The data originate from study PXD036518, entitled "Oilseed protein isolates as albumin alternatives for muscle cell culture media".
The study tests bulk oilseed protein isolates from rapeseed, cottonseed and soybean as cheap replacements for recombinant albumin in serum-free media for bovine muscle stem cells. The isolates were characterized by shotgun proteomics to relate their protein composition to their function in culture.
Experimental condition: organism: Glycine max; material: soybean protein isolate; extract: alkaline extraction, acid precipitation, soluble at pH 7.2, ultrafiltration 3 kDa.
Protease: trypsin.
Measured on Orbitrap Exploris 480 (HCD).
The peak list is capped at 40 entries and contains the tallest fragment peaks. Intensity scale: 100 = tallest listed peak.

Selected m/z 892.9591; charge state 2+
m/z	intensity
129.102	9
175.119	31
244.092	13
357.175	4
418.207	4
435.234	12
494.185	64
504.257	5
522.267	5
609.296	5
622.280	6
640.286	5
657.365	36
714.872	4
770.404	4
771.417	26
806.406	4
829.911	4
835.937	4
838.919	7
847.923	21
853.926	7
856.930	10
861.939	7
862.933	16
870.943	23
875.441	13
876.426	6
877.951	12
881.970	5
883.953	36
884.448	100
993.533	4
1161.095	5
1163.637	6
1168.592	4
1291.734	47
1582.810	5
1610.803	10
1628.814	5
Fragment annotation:
ion	m/z
y1 +R	175.119
y3 +PY	435.234
y4 +S	522.267
y5 +S	609.296
y9	993.533
y11 +GI	1163.637
y12 +K	1291.734
y13(2+) +D[Cation:Na]	714.872
y14(2+) +L	771.417
y15(2+) +E	835.937
b2 +NE	244.092
b3 +L	357.175
b4 +D[Cation:Na]	494.185
b5 +K	622.280
b15	1610.803
y3-NH3	418.207
y4-H2O	504.257
a15	1582.810
prec-H2O(2+)	883.953
prec-NH3(2+)	884.448
Top hit: NELDKGIGTIISSPYR + a sodium ion in place of a proton (+21.982 Da) (site open) (probable, 90%)
Measured neutral mass: 1783.904 Da